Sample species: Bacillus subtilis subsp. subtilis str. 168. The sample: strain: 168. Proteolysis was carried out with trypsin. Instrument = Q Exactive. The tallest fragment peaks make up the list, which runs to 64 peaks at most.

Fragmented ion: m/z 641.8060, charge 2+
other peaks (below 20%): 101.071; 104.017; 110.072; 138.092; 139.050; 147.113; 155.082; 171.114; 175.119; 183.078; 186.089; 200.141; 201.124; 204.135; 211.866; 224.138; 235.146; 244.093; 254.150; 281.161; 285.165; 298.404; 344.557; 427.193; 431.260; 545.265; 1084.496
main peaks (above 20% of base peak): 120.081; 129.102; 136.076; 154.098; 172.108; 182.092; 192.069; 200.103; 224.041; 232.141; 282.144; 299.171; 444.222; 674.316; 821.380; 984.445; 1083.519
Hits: not identified